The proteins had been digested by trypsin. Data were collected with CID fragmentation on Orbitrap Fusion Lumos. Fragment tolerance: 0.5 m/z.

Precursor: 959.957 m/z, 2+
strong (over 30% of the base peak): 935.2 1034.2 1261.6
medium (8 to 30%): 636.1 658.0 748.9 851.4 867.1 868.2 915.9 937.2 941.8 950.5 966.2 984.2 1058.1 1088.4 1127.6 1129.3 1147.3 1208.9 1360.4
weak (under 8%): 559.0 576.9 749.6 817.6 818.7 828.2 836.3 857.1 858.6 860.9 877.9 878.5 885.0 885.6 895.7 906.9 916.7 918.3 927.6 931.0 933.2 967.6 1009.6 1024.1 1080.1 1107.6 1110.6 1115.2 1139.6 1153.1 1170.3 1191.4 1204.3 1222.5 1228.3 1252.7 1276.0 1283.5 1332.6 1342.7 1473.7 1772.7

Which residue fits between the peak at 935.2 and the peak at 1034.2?
A residue mass of 99.1, that of valine (V), matches the observed gap of 99.0.

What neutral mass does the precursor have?
By the relation M = (m/z − 1.00728) × 2, M is 1917.899 Da.

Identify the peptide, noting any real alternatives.
SEDNLVNLVGEINEMDK
Assignment confidence: 0.99
Could also be: none found

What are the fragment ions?
- y5, 636.1
- y6, 748.9
- y8, 935.2
- y9, 1034.2
- y10, 1147.3
- y11, 1261.6
- y12, 1360.4
- y13, 1473.7
- b5, 559.0
- b6, 658.0
- b9, 984.2
- b11, 1170.3
- b12, 1283.5
- b16, 1772.7
- y8-NH3, 918.3
- y10-H2O, 1129.3
- b8-H2O, 867.1
- b8-NH3, 868.2
- b9-H2O, 966.2
- precursor-H2O++, 950.5

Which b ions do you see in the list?
b5, b6, b9, b11, b12 and b16.